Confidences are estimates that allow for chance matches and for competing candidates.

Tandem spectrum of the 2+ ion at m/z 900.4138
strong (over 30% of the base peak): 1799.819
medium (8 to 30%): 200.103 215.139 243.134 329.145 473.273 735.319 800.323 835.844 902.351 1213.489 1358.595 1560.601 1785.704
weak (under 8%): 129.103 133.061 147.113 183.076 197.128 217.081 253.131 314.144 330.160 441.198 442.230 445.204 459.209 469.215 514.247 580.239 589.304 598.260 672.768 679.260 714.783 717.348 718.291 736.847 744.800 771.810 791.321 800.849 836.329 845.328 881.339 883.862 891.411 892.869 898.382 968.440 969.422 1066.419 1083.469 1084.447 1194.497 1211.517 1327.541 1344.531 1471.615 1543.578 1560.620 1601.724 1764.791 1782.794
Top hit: AQEIFQDNHEDGPTAK
Estimated confidence: high, 99%
Molecular formula: C76H114N22O29 | Calculated mass: 1798.8122 Da | Error: +0.5 ppm | Explained intensity: 46% | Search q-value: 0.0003 | From protein: X-ray repair cross-complementing protein 5 (XRCC5, P13010) | Location: 550-565 | Organism: Homo sapiens | Cleavage: one end was not made by the enzyme | Order taken from the database: A1-Q2, N8-H9, E10-D11, G12-A15
Annotation:
129.10	y1-18
147.11	y1
183.08	b2-17
200.10	b2
329.15	b3
442.23	b4
473.27	y5
589.30	b5
598.26	b10-17^2
717.35	b6
891.41	precursor-18^2
968.44	y9
1083.47	b9
1194.50	b10-18
1211.52	y11
1327.54	b11
1358.60	y12
1799.82	precursor

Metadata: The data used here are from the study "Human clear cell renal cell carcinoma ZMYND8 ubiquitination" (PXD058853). Biological source: Homo sapiens. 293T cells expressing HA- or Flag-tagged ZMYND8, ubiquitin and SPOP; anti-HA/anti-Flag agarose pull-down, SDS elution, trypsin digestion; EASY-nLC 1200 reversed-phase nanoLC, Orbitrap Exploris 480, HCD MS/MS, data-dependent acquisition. Conditions of this sample: strain: HEK293T; material: cell lysate immunoprecipitate; genotype: overexpression of tagged ZMYND8, ubiquitin and SPOP. Digestion protease: trypsin. Fragments with a clear isotope pattern were recalculated as singly charged ions.